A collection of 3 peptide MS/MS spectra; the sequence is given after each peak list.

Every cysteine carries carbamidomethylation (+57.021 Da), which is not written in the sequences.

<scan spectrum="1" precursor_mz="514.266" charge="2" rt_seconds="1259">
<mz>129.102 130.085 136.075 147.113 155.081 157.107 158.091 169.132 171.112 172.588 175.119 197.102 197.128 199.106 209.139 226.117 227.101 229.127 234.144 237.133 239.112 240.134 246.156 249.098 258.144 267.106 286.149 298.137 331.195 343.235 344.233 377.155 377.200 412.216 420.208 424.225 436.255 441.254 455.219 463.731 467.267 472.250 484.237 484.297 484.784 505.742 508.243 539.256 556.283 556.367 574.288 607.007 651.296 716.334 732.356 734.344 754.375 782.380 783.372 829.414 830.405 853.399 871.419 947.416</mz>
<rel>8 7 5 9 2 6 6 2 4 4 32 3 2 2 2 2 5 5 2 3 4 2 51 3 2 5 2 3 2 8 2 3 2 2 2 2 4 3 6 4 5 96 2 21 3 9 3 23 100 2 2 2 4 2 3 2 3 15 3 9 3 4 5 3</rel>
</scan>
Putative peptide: RGVGADPEAR (0.98)
PTMs: none | Neutral mass: 1026.517 Da
Peak identities: 556.283 b6, 472.250 y4, 246.156 y2, 175.119 y1, 539.256 b6-17, 782.380 b8, 158.091 y1-17, 157.107 y1-18, 455.219 y4-17, 871.419 y9, 227.101 internal PE, 229.127 y2-17, 197.102 b2-17, 441.254 b5, 298.137 internal PEA, 199.106 internal PE-28, 424.225 b5-17

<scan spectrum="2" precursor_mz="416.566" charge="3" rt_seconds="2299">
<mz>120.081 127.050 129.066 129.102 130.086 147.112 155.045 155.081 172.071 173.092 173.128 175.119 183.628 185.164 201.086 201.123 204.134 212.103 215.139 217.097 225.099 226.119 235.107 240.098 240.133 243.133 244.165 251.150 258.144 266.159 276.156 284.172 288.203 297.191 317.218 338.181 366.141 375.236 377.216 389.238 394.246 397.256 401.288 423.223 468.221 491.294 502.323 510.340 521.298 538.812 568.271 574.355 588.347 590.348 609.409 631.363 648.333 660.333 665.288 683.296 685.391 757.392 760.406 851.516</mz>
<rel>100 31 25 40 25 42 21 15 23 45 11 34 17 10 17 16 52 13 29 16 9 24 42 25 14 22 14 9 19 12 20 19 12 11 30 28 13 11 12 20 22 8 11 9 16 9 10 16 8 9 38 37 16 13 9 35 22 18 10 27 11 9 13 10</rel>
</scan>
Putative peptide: KAPPPPPTSMPK (0.90); GNPQNQVLLHK (0.05)
PTMs: none | Neutral mass: 1246.676 Da
Peak identities for the leading candidate: 147.112 y1, 129.102 y1-18, 130.086 y1-17, 394.246 b4, 660.333 y6, 588.347 b6, 244.165 y2, 377.216 b4-17, 685.391 b7, 297.191 b3, 757.392 y7, 491.294 b5

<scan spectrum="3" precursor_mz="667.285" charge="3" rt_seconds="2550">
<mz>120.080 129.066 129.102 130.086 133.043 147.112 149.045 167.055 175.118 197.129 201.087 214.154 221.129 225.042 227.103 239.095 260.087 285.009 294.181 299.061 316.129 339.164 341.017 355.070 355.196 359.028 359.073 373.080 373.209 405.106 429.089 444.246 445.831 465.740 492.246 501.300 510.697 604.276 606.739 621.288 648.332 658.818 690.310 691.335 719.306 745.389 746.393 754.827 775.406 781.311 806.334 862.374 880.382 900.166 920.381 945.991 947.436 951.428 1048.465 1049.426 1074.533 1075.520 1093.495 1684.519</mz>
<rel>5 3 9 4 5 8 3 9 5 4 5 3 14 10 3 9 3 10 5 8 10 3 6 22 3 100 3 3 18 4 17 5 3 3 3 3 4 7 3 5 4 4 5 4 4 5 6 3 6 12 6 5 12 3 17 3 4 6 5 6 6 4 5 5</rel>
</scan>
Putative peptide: KTFDECVAEGGSDCAPEK (0.99)
PTMs: only the fixed ones | Neutral mass: 1998.833 Da
Peak identities: 373.209 y3, 920.381 y9, 880.382 b7, 781.311 b6, 129.102 y1-18, 147.112 y1, 604.276 y5, 806.334 y7, 1049.426 y10, 951.428 b8, 444.246 y4, 621.288 b5, 120.080 F immonium, 133.043 C(cam) immonium, 862.374 b7-18, 719.306 y6, 405.106 internal DEC, 130.086 y1-17, 355.196 y3-18, 492.246 b4, 260.087 internal GSD

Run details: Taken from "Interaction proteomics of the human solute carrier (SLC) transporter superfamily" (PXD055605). The sample comes from Homo sapiens. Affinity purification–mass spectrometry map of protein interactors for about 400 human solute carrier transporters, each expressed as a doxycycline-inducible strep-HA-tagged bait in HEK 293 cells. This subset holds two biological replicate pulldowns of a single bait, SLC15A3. Peptides were generated by digestion with trypsin. Recorded with HCD fragmentation (instrument: Q Exactive).